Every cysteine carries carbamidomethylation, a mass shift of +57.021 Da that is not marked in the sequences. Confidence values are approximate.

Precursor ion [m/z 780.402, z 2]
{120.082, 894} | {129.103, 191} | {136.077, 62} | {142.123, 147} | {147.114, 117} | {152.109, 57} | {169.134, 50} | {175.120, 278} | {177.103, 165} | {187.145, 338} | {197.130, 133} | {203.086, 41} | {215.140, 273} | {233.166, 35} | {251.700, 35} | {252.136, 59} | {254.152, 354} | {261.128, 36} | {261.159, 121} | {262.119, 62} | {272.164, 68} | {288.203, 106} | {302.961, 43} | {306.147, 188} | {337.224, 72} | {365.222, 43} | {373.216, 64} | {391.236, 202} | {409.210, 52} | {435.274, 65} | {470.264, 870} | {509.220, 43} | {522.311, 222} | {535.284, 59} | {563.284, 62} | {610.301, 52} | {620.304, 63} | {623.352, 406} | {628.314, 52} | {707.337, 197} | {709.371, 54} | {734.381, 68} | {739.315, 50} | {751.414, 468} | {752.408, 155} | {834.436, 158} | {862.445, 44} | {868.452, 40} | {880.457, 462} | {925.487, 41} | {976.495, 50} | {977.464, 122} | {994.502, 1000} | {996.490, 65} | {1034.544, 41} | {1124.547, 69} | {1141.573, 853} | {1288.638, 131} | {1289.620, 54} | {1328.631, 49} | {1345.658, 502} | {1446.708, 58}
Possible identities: {"LTGFFNEQTSFLR": 0.99}
Modifications: none; Molecular formula: C72H106N18O21; Theoretical neutral mass: 1558.7780 Da; Share of listed intensity explained: 67%; Measured neutral mass: 1558.789 Da
Matched peaks: 120.082 is imm F, 175.120 is y1, 187.145 is a2, 197.130 is b2-H2O, 215.140 is b2, 233.166 is internal FL-CO, 254.152 is b3-H2O, 261.159 is internal FL, 262.119 is internal FN, 272.164 is b3, 288.203 is y2, 306.147 is internal TGF, 435.274 is y3, 522.311 is y4, 623.352 is y5, 734.381 is y6-NH3, 751.414 is y6, 862.445 is y7-H2O, 880.457 is y7, 976.495 is y8-H2O, 994.502 is y8, 1124.547 is y9-NH3, 1141.573 is y9, 1288.638 is y10, 1328.631 is y11-NH3, 1345.658 is y11, 1446.708 is y12

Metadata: This sample is of Arabidopsis thaliana origin. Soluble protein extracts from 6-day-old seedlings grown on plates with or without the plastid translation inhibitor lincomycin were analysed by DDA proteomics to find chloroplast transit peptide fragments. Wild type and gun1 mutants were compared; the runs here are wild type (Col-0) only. The sample: strain: Col-0; genotype: wild type; material: seedlings (cotyledons); treatment: lincomycin; time: 6 days after sowing; extract: soluble protein fraction. Proteolysis was carried out with trypsin. Analysis was carried out on Q Exactive.